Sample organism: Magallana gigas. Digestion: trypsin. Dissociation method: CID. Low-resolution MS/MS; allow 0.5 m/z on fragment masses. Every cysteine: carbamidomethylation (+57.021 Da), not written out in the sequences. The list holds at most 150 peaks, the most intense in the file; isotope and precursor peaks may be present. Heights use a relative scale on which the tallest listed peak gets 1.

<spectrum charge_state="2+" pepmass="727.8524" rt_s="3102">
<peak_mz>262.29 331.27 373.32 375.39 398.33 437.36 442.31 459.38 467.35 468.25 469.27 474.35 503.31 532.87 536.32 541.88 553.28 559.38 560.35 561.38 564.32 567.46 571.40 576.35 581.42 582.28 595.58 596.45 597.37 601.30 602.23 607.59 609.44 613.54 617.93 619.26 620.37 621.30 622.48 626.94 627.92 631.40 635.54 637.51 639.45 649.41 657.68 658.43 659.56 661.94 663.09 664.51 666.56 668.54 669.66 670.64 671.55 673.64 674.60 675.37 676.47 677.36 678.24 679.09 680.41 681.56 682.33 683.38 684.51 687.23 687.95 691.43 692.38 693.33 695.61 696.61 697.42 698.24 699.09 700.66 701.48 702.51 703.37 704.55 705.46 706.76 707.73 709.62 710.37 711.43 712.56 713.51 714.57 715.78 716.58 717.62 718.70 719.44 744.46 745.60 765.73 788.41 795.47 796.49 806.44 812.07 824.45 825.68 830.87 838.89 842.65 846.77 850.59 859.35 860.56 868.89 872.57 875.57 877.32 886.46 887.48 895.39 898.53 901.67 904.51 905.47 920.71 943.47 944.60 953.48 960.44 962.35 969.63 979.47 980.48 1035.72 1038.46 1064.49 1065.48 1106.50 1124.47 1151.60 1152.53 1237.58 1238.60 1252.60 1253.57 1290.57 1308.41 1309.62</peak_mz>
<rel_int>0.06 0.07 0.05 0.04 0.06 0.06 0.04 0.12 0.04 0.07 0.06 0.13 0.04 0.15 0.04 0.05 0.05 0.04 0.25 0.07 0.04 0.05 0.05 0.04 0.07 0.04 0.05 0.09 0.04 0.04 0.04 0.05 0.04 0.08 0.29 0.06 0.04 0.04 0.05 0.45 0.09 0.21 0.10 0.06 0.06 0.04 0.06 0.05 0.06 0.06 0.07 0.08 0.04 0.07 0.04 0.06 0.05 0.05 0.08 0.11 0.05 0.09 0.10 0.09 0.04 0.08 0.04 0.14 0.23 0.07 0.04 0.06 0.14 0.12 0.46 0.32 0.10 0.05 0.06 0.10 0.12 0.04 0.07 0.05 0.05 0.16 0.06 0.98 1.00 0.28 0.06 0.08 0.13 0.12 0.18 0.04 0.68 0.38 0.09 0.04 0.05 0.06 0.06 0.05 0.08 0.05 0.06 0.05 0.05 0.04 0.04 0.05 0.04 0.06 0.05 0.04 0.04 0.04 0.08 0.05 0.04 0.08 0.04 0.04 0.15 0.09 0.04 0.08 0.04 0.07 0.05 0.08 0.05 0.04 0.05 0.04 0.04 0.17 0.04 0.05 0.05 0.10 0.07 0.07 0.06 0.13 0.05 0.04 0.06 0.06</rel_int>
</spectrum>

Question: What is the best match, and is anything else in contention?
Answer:
- TTTSCCLATQLAK | 99%

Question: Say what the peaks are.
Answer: 718.70 (prec-H2O 2+), 626.94 (y11 2+), 617.93 (y11-H2O 2+), 560.35 (y5), 631.40 (y6), 1064.49 (y9), 904.51 (y8), 532.87 (y9 2+), 1252.60 (y11), 459.38 (y4), 1151.60 (y10), 677.36 (y12 2+), 905.47 (y8 isotope), 744.46 (y7), 877.32 (b8-H2O), 895.39 (b8), 1152.53 (y10 isotope), 561.38 (y5 isotope), 1237.58 (b11), 331.27 (y3), 1238.60 (b11 isotope), 1106.50 (b10-H2O), 1253.57 (y11 isotope), 1124.47 (b10), 886.46 (y8-H2O), 745.60 (y7 isotope), 442.31 (y4-NH3), 1290.57 (b12-H2O), 1065.48 (y9 isotope)

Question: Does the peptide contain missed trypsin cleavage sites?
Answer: No, none.